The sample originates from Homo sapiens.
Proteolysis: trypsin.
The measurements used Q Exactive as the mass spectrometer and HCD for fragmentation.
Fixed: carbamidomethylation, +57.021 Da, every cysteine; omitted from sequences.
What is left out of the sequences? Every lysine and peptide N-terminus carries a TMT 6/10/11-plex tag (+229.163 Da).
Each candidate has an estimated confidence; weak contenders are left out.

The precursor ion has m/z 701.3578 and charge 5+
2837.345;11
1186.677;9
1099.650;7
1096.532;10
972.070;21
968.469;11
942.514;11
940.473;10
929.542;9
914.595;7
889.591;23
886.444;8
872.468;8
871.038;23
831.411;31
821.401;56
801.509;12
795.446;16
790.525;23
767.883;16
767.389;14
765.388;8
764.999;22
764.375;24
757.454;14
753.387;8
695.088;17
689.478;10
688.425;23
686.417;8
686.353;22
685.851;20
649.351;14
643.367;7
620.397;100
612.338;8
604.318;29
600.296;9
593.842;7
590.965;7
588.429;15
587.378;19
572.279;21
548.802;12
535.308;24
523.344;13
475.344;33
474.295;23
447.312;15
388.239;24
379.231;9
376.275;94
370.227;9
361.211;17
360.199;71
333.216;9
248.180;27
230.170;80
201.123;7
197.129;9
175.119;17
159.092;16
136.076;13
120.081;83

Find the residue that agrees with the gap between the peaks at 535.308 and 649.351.
Here the gap is 114.043, a match for asparagine (N) with its residue mass of 114.043.

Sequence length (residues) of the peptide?
Residues: 27.

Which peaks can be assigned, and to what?
- y3, 620.397
- y1, 376.275
- Imm-F, 120.081
- intact tag, 230.170
- b6, 821.401
- b2, 388.239
- b3, 535.308
- b5, 764.375
- Imm-W, 159.092
- b4, 649.351
- y4, 757.454
- y2, 523.344
- b7, 968.469
- b8, 1096.532
- a7, 940.473
- b2-H2O, 370.227
- y6, 929.542
- y4 2+, 379.231
- y13 2+, 872.468
- y9 2+, 643.367
- y8, 1099.650

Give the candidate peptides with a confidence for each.
1. GTFNDGFQIEVQGHTDELWGLATHPFK, probability 0.90

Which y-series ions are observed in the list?
y1, y2, y3, y4, y6, y8, y9 and y13.

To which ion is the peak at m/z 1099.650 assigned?
Identity of m/z 1099.650: y8 - the last 8 residues (GLATHPFK), charge 1+.

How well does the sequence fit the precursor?
The calculated m/z comes out at 701.3617, for an error of -5.6 ppm.